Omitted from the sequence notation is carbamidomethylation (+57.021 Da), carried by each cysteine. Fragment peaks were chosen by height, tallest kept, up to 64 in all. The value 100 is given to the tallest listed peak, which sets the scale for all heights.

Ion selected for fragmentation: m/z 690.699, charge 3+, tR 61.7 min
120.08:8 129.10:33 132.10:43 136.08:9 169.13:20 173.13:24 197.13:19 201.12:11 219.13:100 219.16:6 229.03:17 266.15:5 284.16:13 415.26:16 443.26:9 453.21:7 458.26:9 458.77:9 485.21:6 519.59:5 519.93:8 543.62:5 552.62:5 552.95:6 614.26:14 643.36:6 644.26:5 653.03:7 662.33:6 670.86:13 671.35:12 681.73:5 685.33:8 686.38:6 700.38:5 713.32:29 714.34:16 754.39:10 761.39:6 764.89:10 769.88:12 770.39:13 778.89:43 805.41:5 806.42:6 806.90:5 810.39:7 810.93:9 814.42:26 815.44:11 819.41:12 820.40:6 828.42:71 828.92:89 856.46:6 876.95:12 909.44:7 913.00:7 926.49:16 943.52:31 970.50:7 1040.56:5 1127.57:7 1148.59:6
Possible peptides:
  KDAKTAASGIPYHSEVPVSL, near certain
PTMs: none
Bond coverage: 11 of 19
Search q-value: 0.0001
Protein match: Spectrin beta chain, non-erythrocytic 1 (SPTBN1, Q01082)
Organism: Homo sapiens
Measured neutral mass: 2069.075 Da
Residues whose order the peaks leave open: K1-K4, T5-A7, S8-I10, Y12-H13
Interpreted peaks:
120.08 8 ?
129.10 33 ?
132.10 43 y(1)
136.08 9 imm Y
169.13 20 internal-VP-CO
173.13 24 ?
197.13 19 internal-VP
201.12 11 y(2)-H2O
219.13 100 y(2)
219.16 6 ?
229.03 17 ?
266.15 5 internal-PVS-H2O
284.16 13 internal-PVS
415.26 16 y(4)
443.26 9 b(4)
453.21 7 internal-HSEV
458.26 9 ?
458.77 9 ?
485.21 6 internal-PYHS
519.59 5 ?
519.93 8 ?
543.62 5 ?
552.62 5 ?
552.95 6 ?
614.26 14 internal-PYHSE
643.36 6 y(6)
644.26 5 ?
653.03 7 ?
662.33 6 b(13)-NH3^2
670.86 13 b(13)^2
671.35 12 ?
681.73 5 ?
685.33 8 ?
686.38 6 b(7)
700.38 5 ?
713.32 29 internal-PYHSEV
714.34 16 ?
754.39 10 ?
761.39 6 ?
764.89 10 ?
769.88 12 b(15)-H2O^2
770.39 13 b(15)-NH3^2
778.89 43 b(15)^2
805.41 5 y(16)-H2O^2
806.42 6 ?
806.90 5 ?
810.39 7 ?
810.93 9 ?
814.42 26 y(16)^2
815.44 11 ?
819.41 12 b(16)-H2O^2
820.40 6 ?
828.42 71 b(16)^2
828.92 89 b(16)^2 13C
856.46 6 ?
876.95 12 b(17)^2
909.44 7 ?
913.00 7 ?
926.49 16 b(18)^2
943.52 31 b(10)
970.50 7 ?
1040.56 5 b(11)
1127.57 7 y(10)
1148.59 6 ?

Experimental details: Sample organism: Homo sapiens. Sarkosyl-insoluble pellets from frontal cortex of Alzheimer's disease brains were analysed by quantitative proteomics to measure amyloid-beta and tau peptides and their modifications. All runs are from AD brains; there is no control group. Sample details: material: frontal cortex; clinical group: Alzheimer's disease. The digesting enzyme was Lys-N. Precursors were fragmented using HCD; instrument: Orbitrap Eclipse.